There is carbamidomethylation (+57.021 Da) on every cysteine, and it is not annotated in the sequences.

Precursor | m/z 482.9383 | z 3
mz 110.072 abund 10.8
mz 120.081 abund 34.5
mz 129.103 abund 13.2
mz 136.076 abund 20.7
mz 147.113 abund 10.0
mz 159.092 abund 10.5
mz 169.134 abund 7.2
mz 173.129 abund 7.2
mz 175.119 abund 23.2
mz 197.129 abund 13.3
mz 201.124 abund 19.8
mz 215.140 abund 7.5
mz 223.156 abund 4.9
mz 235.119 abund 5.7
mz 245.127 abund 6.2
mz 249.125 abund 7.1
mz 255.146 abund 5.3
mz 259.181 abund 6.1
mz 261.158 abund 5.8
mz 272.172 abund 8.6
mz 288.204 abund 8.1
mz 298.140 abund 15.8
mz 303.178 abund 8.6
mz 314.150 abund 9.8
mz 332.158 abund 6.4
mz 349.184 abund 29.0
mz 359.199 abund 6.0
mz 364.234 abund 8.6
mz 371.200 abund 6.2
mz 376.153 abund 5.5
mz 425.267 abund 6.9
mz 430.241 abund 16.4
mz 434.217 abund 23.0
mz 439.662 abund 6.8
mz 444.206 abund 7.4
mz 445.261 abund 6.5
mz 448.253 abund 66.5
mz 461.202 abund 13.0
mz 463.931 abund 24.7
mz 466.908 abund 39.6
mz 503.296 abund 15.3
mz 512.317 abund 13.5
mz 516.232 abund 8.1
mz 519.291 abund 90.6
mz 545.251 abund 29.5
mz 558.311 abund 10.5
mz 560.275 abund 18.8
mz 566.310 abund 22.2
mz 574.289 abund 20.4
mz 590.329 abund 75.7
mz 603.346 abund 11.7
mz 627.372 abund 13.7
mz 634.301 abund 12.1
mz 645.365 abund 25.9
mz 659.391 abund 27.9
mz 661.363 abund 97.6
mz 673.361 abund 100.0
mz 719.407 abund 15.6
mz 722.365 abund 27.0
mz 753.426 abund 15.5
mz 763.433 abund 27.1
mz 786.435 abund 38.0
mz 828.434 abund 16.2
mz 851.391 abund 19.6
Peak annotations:
ion	m/z
y1	175.119
y3	349.184
y4	448.253
y5	519.291
y6	590.329
y7	661.363
b5	574.289
b6	673.361
b7	786.435
y2-NH3	245.127
y3-NH3	332.158
y4-H2O	430.241
a6	645.365
internal PEA	298.140
internal PEAY	461.202
internal PEAYV	560.275
immonium Y	136.076
Likeliest peptide: LPEAYVLAAAVSSR (confidence 99%)
Modifications: none
Formula: C65H107N17O20
Precursor mass error: +3.6 ppm
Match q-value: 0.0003
Species: Toxoplasma gondii
Residues the ladder does not order: L1-Y5

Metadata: The study's record names Homo sapiens and Toxoplasma gondii RH. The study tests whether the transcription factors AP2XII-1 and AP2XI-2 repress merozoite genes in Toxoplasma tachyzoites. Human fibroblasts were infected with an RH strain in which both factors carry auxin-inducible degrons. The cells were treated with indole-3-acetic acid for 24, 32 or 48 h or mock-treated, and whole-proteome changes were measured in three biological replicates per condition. Experimental condition: strain: RH AP2XII-1 mAID / AP2XI-2 mAID; material: infected human foreskin fibroblast cells; genotype: AP2XII-1 and AP2XI-2 conditional double knockdown (auxin-inducible degron); treatment: indole-3-acetic acid (AP2 depletion); time: 48 h; medium: DMEM with 10% fetal bovine serum. Proteins were digested with trypsin. Acquired on Q Exactive HF.